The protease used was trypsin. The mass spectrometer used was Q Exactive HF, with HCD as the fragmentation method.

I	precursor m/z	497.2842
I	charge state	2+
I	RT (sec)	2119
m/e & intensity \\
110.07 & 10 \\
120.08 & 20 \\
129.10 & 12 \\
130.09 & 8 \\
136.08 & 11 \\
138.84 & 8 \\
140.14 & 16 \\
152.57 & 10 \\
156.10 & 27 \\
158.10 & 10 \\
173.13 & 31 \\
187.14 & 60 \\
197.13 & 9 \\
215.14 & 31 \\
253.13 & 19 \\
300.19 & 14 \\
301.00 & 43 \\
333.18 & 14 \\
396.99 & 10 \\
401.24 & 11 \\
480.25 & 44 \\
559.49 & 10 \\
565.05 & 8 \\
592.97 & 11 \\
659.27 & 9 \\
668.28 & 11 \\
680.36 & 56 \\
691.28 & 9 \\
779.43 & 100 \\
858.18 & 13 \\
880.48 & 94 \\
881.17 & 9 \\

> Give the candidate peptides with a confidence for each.
1) ITVK[+72.0211]FGEK: 0.90

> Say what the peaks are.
[(120.08, "imm(F)"), (129.10, "y1-H2O"), (130.09, "y1-NH3"), (187.14, "a2"), (197.13, "b2-H2O"), (215.14, "b2"), (300.19, "internal VK[+72.0211]"), (333.18, "y3"), (401.24, "internal TVK[+72.0211]"), (480.25, "y4"), (680.36, "y5"), (779.43, "y6"), (880.48, "y7")]

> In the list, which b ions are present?
b2.

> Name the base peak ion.
The signal at m/z 779.43 is annotated y6: the last 6 residues (VKFGEK), charge 1+.